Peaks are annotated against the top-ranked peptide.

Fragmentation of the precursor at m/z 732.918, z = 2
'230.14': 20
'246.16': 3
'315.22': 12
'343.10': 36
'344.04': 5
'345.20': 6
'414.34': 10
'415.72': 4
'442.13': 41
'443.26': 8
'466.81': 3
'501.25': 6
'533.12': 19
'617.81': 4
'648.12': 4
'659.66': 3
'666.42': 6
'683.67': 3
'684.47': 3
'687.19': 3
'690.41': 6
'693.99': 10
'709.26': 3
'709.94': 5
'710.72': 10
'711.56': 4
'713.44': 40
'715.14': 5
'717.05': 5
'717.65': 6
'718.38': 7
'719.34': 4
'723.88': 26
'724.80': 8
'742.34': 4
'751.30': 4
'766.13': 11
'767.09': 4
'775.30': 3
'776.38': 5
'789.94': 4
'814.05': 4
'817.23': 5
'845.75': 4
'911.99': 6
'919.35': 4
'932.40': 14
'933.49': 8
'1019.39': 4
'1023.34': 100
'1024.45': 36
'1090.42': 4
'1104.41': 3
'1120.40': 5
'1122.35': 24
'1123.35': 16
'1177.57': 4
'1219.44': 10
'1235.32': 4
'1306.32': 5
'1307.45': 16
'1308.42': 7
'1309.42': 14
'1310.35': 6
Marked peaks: y5 = 533.12, y9 = 1023.34, y10 = 1122.35, b1 = 343.10, b2 = 442.13, b6 = 932.40, b7 = 1019.39, b8 = 1090.42, b9 = 1177.57, y10-H2O = 1104.41, a1 = 315.22, a5 = 775.30, p-H2O++ = 723.88, b2 13C = 443.26, b6 13C = 933.49, y9 13C = 1024.45, y10 13C = 1123.35
First choice: [TMT6plex]-LVPTYESASIR
Match probability: 95%
Chemical formula: C63[13C]4H110N15[15N]O20; Calculated monoisotopic mass: 1463.8187 Da; Share of listed intensity explained: 53%; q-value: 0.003; Measured neutral mass: 1463.821 Da

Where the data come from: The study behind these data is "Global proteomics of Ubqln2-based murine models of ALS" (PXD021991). The study covers Homo sapiens and Mus musculus. Conditions of this sample: material: hippocampus; tmt channels: Ubqln2 knockout and wild type littermates mixed; method: TMT10-plex SPS-MS3, Orbitrap Fusion; fraction: 9. The protease used was trypsin. MS2 fragmentation method: CID. Fragment masses are of low resolution, good to about 0.5 m/z.